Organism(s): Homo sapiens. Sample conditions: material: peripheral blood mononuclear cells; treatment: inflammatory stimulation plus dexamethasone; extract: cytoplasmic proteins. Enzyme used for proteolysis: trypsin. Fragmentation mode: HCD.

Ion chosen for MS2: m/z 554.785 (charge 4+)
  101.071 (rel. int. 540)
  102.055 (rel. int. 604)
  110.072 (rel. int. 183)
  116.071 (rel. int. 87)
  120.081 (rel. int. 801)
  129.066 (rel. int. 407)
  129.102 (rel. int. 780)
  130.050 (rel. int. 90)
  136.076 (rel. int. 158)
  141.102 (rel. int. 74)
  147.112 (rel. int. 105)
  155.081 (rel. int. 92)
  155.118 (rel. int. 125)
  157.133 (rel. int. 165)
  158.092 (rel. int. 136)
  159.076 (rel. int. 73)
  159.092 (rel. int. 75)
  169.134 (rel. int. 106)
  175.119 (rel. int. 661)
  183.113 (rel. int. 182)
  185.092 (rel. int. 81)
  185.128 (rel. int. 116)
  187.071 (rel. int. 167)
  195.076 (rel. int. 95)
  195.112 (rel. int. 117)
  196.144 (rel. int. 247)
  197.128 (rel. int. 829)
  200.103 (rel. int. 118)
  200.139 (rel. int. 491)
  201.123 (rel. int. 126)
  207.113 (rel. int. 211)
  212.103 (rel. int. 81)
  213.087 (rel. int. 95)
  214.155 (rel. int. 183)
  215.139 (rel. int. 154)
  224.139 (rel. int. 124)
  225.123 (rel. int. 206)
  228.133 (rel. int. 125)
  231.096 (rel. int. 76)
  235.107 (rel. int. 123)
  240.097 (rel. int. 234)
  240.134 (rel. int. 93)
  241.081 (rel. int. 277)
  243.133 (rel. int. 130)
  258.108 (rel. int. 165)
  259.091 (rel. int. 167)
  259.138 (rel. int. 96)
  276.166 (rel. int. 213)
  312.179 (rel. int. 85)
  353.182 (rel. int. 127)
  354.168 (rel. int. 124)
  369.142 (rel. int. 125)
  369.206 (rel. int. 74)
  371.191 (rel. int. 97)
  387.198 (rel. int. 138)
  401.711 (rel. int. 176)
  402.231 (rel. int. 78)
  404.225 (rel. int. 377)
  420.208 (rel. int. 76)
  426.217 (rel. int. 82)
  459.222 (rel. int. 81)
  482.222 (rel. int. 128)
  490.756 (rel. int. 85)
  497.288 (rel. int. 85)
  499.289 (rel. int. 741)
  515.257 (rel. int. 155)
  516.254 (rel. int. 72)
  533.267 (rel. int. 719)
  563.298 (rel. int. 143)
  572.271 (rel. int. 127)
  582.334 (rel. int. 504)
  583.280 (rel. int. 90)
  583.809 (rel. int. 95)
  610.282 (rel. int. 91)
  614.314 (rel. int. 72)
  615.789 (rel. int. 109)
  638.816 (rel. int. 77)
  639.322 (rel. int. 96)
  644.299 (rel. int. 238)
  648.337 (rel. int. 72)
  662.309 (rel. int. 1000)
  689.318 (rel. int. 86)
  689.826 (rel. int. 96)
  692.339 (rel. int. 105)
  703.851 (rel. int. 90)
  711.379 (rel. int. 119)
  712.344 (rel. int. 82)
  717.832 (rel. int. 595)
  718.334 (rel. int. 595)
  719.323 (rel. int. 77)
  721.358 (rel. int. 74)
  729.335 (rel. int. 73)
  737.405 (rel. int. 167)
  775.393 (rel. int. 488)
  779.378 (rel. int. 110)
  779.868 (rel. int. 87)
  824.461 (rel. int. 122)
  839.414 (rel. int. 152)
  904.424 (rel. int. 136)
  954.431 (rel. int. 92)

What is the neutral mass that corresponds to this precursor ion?
Neutral mass = 4 × (m/z − 1.00728) = 2215.111 Da.

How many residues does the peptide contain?
The peptide has 18 residues.

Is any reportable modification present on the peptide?
Negative.

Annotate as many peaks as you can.
662.31: y5+, 533.27: y4+, 175.12: y1+, 102.06: Imm-E, 101.07: a1+, 775.39: y6+, 404.23: y3+, 644.30: y5-H2O+, 276.17: y2+, 225.12: b2-NH3+, 214.16: a2+, 515.26: y4-H2O+, 387.20: y3-NH3+, 158.09: y1-NH3+, 482.22: b4-H2O+, 572.27: y9-NH3++, 353.18: b3-H2O+, 354.17: b3-NH3+, 224.14: b2-H2O+, 371.19: b3+, 259.14: y2-NH3+, 583.81: b10-H2O++, 610.28: b5-H2O+, 729.34: b6+, 648.34: b11-NH3++

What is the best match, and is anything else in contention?
QIEEQTKKAQQELEEQTR, probability 99%

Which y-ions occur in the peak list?
y1, y2, y3, y4, y5 and y6.